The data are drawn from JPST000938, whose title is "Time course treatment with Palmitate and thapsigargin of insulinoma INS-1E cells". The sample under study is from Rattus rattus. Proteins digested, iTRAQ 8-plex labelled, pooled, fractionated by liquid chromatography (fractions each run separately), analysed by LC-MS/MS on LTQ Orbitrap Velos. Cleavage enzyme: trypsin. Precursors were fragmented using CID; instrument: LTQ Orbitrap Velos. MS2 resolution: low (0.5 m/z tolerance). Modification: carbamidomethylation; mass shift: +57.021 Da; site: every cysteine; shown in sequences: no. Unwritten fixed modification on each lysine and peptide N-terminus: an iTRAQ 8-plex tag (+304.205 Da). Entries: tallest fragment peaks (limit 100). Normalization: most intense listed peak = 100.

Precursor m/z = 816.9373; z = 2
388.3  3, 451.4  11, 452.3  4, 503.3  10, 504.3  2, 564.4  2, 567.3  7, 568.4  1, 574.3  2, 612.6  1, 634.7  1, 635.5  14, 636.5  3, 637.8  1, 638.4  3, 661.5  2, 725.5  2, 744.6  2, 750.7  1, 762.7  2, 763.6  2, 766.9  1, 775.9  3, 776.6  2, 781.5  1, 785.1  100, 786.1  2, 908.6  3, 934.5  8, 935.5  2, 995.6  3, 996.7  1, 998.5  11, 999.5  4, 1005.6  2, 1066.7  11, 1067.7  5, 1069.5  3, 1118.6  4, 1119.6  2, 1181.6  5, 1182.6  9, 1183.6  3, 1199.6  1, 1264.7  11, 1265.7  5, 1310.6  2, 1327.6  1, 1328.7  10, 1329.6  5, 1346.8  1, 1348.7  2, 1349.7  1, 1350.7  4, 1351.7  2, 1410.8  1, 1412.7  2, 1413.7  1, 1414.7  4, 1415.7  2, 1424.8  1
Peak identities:
451.4: y1 +K
564.4: y2 +I
635.5: y3 +A
908.6: y6 +TGD
995.6: y7 +S
1066.7: y8 +A
1181.6: y9 +D
452.3: b1 +M(+15.99)
567.3: b2 +D
638.4: b3 +A
998.5: b7
1069.5: b8 +A
1182.6: b9 +I
568.4: b2 M+1
636.5: y3 M+1
996.7: y7 M+1
999.5: b7 M+1
1067.7: y8 M+1
1183.6: b9 M+1
Putative IDs:
- M(+15.99)DASTGDAIK | firm, 99%
Modified residues: oxidation on M1; Chemical formula: C54[13C]14H117N17[15N]2O24S; Observed mass: 1631.860 Da; Residues whose order the peaks leave open: T5-D7